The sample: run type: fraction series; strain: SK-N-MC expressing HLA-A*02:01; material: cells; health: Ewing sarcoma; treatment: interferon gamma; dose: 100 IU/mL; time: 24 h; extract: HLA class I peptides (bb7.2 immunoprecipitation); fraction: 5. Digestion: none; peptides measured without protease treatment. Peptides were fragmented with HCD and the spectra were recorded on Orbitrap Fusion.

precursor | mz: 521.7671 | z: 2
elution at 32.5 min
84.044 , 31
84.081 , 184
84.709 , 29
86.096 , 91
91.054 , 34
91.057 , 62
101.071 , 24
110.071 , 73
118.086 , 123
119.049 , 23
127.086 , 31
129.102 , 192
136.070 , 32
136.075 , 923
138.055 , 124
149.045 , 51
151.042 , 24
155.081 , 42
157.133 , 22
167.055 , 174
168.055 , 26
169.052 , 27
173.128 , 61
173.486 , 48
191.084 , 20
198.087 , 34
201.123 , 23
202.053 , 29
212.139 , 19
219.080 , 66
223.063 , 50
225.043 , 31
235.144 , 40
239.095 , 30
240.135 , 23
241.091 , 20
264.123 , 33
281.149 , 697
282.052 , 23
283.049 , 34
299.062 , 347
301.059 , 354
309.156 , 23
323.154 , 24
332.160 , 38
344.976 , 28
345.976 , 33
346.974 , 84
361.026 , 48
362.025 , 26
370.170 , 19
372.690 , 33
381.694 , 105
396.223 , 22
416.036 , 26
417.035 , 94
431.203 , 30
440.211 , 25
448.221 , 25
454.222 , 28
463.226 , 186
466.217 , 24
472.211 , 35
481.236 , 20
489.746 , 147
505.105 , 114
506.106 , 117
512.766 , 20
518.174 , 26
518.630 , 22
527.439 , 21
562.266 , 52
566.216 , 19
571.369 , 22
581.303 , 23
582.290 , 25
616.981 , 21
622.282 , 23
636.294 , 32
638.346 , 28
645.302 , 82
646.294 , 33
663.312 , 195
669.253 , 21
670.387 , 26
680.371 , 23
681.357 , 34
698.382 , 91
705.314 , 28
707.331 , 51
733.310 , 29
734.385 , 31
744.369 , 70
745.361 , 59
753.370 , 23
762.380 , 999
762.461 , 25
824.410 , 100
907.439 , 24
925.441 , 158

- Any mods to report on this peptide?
  Yes, the peptide has oxidation on M2.

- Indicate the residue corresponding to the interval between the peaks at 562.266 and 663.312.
  The gap is 101.046, which matches threonine (T), residue mass 101.048.

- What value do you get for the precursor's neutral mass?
  1041.520 Da; that is (m/z − 1.00728) times 2.

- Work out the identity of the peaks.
  118.086 y1 +V
281.149 y2 +Y
448.221 b4
562.266 b5 +N
663.312 b6 +T
332.160 b6^2
762.380 b7 +V
381.694 b7^2
925.441 b8 +Y
463.226 b8^2
212.139 b2-64
645.302 b6-18
323.154 b6-18^2
698.382 b7-64
744.369 b7-18
745.361 b7-17
372.690 b7-18^2
907.439 b8-18
454.222 b8-18^2
734.385 a7
173.128 TV-28 internal
191.084 M[Oxidation]A-28 internal
201.123 TV internal
219.080 M[Oxidation]A internal
84.081 immonium K-17
136.075 immonium Y

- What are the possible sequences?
  KM[Oxidation]ATNTVYV
Match probability: 0.99